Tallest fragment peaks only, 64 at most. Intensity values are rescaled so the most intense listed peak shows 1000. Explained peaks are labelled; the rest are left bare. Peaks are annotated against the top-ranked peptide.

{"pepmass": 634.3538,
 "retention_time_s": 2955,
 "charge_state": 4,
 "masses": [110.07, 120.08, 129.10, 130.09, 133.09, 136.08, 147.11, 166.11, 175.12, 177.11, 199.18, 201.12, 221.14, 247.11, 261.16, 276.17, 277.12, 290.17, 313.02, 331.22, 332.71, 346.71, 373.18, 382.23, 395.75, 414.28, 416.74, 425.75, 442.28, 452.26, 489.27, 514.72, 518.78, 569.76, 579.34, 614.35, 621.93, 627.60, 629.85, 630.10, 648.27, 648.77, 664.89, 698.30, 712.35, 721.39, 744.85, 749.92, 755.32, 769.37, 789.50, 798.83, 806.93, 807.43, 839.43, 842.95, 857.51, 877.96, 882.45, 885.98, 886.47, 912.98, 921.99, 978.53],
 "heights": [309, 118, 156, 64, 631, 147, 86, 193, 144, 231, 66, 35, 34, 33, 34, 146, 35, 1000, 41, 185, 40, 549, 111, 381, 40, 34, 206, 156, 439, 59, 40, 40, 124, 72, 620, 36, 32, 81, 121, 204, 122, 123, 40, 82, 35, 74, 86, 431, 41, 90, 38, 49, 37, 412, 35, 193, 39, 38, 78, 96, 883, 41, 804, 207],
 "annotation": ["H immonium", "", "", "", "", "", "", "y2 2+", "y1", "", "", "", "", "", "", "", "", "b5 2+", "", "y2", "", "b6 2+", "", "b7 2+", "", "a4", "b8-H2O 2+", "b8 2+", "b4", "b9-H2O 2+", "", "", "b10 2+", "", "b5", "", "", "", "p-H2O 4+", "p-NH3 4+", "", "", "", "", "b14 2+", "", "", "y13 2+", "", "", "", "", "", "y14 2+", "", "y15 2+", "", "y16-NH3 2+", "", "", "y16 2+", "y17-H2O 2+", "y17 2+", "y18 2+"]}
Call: RTALHLASAN[Deamidated]GNSEVVQLLLDRR
Certainty: 90%
Calculated mass: 2533.3725 Da | Mass error: +5.4 ppm | Cleavages seen: 10 of 22 | Residues whose order the peaks leave open: R1-L4, G11-E14, V15-D21

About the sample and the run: The origin of the sample is Homo sapiens. Proteolysis was carried out with trypsin. Peptides were fragmented with HCD.